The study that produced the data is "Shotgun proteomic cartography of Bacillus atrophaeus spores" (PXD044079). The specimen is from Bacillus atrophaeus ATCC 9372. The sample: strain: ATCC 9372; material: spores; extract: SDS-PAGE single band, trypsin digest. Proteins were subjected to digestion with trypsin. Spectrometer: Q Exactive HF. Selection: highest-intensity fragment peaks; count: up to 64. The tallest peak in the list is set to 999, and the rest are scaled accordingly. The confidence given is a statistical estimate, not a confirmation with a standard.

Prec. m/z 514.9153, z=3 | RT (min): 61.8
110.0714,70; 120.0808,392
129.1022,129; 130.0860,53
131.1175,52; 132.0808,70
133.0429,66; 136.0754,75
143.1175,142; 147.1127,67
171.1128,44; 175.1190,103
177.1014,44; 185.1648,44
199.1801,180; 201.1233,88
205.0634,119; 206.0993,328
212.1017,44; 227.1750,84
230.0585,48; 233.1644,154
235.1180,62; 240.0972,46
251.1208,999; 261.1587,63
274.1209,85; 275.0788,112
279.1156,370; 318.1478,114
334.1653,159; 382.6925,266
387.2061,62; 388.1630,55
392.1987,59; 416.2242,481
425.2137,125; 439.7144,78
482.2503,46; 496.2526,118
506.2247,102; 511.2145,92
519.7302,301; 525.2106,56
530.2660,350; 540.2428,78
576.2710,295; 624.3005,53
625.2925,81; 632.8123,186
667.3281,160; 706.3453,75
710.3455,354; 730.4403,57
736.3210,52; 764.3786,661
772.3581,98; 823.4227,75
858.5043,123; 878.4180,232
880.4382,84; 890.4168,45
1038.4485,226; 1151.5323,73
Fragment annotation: 175.1190 [y1] | 416.2242 [y4] | 530.2660 [y5] | 667.3281 [y6] | 334.1653 [y6^2] | 764.3786 [y7] | 382.6925 [y7^2] | 878.4180 [y8] | 439.7144 [y8^2] | 1038.4485 [y9] | 519.7302 [y9^2] | 1151.5323 [y10] | 576.2710 [y10^2] | 632.8123 [y11^2] | 706.3453 [y12^2] | 279.1156 [b2] | 392.1987 [b3] | 511.2145 [y9-NH3^2] | 624.3005 [y11-NH3^2] | 251.1208 [a2] | 199.1801 [int(IL-CO)] | 212.1017 [int(NP)] | 227.1750 [int(IL)] | 233.1644 [int(FI-CO)] | 235.1180 [int(PH)] | 261.1587 [int(FI)] | 274.1209 [int(LC(cam))] | 275.0788 [int(C(cam)N)] | 387.2061 [int(ILC(cam))] | 388.1630 [int(LC(cam)N)] | 110.0714 [imm H] | 120.0808 [imm F] | 133.0429 [imm C(cam)]
Proposed peptide: MFILC(cam)NPHNPSGR
ID confidence: 99%
Molecular formula: C66H103N21O18S2
Calculated monoisotopic mass: 1541.7231 Da
Error: +0.6 ppm
Explained intensity: 69%
Protein: cysteine-S-conjugate beta-lyase (BATR1942_13565, A0ABN3ZDB3)
Protein positions: 163-175
Protein's organism: Bacillus atrophaeus
Precursor neutral mass: 1541.724 Da
Residues the ladder does not order: P10-G12